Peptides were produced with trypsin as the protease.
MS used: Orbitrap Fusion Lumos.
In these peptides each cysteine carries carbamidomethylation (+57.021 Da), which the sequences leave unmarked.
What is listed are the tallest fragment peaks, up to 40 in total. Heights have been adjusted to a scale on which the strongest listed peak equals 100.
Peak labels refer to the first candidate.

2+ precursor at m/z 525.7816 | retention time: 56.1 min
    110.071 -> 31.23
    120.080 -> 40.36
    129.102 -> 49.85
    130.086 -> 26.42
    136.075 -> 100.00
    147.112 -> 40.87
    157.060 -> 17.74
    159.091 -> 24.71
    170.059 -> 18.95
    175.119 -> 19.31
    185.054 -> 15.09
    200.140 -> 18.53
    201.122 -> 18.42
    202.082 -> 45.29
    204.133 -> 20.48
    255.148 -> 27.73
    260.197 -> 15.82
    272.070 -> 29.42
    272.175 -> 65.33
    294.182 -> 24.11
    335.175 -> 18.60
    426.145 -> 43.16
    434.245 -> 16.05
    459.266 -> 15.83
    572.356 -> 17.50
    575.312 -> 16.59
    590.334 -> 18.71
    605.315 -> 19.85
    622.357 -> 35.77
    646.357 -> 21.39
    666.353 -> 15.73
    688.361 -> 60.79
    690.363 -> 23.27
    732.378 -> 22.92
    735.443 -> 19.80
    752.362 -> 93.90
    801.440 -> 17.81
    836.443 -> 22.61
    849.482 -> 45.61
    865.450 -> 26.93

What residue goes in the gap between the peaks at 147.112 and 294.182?
A residue mass of 147.068, that of phenylalanine (F), matches the observed gap of 147.070.

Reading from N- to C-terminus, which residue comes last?
The residue is lysine (K).

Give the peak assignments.
immonium F at 120.080, y1-H2O at 129.102, y1-NH3 at 130.086, y1 at 147.112, b2-NH3 at 185.054, b2 at 202.082, y2 at 294.182, y5 at 622.357, y6 at 735.443, y7 at 849.482

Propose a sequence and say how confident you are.
1. SNNINTLFK: very strong

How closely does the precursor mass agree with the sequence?
Against the calculated m/z of 525.7826, the error is -1.8 ppm.

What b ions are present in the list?
b2.